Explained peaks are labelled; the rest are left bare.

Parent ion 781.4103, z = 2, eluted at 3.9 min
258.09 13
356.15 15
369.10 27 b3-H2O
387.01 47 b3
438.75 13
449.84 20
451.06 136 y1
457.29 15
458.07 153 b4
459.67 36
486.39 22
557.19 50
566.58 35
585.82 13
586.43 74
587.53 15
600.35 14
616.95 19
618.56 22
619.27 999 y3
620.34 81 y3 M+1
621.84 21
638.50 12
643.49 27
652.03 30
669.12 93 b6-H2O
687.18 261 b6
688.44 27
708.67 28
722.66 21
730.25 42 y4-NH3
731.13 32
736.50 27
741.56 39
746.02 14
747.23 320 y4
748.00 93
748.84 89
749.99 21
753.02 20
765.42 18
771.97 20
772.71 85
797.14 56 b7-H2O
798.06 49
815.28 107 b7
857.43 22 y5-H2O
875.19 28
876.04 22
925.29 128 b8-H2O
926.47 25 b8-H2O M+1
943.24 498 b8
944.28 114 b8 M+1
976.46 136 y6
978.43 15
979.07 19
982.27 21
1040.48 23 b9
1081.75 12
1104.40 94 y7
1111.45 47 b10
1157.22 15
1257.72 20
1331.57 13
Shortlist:
1. (ac)-SEQAQTQQPAK(itraq8) | very strong
Modifications: acetylation on the N-terminus and an iTRAQ 8-plex tag on K11
Theoretical neutral mass: 1560.8051 Da
Precursor mass error: +0.6 ppm
Bonds covered: 8 of 10
Protein match: MICOS complex subunit MIC10 (MIC10, Q96VH5)
Location: 2-12
Residues the ladder does not order: S1-Q3

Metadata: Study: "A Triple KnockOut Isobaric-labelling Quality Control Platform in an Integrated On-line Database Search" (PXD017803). Species of origin: Saccharomyces cerevisiae. Protein cleavage by trypsin. The data were collected using CID fragmentation. Fragments were measured at unit resolution, so match them within 0.5 m/z.